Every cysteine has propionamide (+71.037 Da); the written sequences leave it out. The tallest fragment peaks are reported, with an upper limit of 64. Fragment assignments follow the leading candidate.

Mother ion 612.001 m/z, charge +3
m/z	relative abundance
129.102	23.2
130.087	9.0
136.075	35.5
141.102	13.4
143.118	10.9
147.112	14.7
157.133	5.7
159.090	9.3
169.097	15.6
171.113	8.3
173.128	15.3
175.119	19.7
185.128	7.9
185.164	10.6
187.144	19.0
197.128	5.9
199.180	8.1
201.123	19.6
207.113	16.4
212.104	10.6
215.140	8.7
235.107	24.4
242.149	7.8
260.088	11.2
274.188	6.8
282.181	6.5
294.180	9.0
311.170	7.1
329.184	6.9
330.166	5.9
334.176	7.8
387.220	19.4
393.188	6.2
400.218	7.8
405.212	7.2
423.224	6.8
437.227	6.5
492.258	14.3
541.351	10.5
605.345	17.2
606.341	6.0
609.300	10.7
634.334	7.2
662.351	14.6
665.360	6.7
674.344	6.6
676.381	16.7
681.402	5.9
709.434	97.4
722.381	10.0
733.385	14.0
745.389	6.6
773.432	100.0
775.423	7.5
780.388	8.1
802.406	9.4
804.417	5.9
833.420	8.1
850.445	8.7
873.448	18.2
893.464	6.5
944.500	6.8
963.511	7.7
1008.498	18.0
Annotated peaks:
y1 +R 175.119
y3 +M[+15.9949]A 393.188
y4 +V 492.258
y5 +L 605.345
y6 +A 676.381
y7 +P 773.432
y7(2+) 387.220
b2 +YA 235.107
b3 +V 334.176
b4 +A 405.212
b7 +SGL 662.351
b8 +A 733.385
b9 +A 804.417
y7-CH4SO 709.434
b10-H2O 873.448
a2 207.113
int(AVA) 242.149
int(PAL) 282.181
Y immonium 136.075
Suggested sequence: YAVASGLAASAVPALVM[+15.9949]AR
Confidence: almost certain
Modifications: oxidation on M17; Calculated mass: 1832.9819 Da; Bond coverage: 12 of 18; Precursor neutral mass: 1832.981 Da

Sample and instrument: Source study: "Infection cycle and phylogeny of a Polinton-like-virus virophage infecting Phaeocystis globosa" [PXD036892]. Recorded for this sample: method: Q Exactive HF. The digest was prepared with trypsin. The method of fragmentation was HCD.